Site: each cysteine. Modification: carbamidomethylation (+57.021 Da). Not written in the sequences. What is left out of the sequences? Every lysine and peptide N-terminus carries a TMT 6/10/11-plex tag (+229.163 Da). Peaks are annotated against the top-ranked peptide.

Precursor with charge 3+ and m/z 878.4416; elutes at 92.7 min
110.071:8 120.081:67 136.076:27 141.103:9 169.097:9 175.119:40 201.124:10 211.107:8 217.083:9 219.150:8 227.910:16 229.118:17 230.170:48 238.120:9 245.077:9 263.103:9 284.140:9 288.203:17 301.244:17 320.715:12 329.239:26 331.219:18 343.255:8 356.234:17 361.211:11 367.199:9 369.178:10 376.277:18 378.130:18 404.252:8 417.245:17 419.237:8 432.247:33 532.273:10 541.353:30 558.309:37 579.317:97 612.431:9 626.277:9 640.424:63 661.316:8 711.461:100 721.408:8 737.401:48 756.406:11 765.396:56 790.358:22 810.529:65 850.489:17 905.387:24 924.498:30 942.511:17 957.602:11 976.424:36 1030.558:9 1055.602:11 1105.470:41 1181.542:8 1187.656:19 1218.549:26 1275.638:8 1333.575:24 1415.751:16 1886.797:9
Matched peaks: {"y1": 175.119, "y2": 288.203, "y3": 417.245, "y4": 532.273, "y5": 661.316, "y6": 790.358, "y7": 905.387, "y8": 976.424, "y9": 1105.470, "y10": 1218.549, "y11": 1333.575, "b1": 331.219, "b3": 541.353, "b4": 640.424, "b5": 711.461, "b6": 810.529, "b7": 957.602, "b9": 1187.656, "b11": 1415.751, "a4": 612.431, "internal-DL-CO": 201.124, "internal-DE-CO": 217.083, "internal-DL": 229.118, "internal-DE": 245.077, "internal-FD": 263.103, "internal-FDD": 378.130, "imm(F)": 120.081, "tag ion": 230.170}
Interpretation: TPLVAVFDDLDIEADEEDELR 99%
Elemental formula: C112[13C]4H182N25[15N]O43
Precursor mass error: +2.7 ppm
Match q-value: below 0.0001
From protein: Ubiquitin carboxyl-terminal hydrolase 33 (USP33, Q8TEY7)

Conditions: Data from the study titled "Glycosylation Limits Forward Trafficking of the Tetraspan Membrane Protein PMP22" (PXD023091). Sample: Homo sapiens. The study asks how N-glycosylation and ER quality control factors limit plasma membrane trafficking of PMP22 and its Charcot-Marie-Tooth disease variants. Myc-tagged wild type, glycosylation-deficient N41Q and unstable L16P PMP22 were expressed in HEK293 cells and co-immunoprecipitated with anti-myc beads; interacting proteins were quantified by TMT 6-plex against mock (untagged) controls. Experimental condition: strain: HEK293; material: cell lysate; treatment: anti-myc co-immunoprecipitation (PMP22 bait); extract: anti-myc immunoprecipitate; method: TMT 6-plex, MudPIT LC-MS/MS. The protease used was trypsin. Ions fragmented via HCD.